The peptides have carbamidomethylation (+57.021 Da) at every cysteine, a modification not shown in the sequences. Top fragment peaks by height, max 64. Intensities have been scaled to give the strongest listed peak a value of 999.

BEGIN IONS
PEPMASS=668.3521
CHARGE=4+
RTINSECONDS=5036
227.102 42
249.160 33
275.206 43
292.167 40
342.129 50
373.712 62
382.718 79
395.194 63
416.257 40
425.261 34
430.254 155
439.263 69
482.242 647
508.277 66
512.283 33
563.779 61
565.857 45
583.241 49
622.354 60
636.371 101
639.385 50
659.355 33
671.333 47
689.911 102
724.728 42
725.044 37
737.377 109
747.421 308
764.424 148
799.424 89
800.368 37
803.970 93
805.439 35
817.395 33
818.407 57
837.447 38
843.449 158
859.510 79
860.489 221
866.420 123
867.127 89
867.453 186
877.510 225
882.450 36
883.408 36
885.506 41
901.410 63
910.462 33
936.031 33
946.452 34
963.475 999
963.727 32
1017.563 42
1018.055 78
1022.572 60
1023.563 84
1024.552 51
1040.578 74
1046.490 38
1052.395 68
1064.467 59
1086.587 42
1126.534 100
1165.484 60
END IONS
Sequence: AADELHYTYLDTFGRPVIVAYKK - 99%
Modified residues: none
Precursor mass error: -2.3 ppm
Organism: Cricetulus griseus
Order taken from the database: D3-H6, G14-Y21
Peaks accounted for: 747.421 -> y13++ | 843.449 -> y21+++ | 689.911 -> y12++ | 803.970 -> y14++ | 867.127 -> y22+++ | 901.410 -> b8 | 1064.467 -> b9 | 639.385 -> y11++ | 565.857 -> y10++ | 275.206 -> y2 | 1017.563 -> y17++ | 885.506 -> y15++ | 800.368 -> b7 | 883.408 -> b8-H2O | 936.031 -> y16++
Probable second peptide in the scan: QLKPPAELYPEDINTFK, charge 3, m/z 668.35; its peaks: 622.354 -> y5 | 877.510 -> b8 | 963.475 -> y8 | 1040.578 -> b9

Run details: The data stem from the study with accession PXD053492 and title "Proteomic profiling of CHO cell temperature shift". The material is from Cricetulus griseus. Recorded for this sample: strain: CHO-K1 (monoclonal antibody producing); material: cells; medium: SFM-II; treatment: 37 °C (no shift). Proteins were subjected to digestion with trypsin. Fragment spectra were generated by HCD and measured on Orbitrap Eclipse.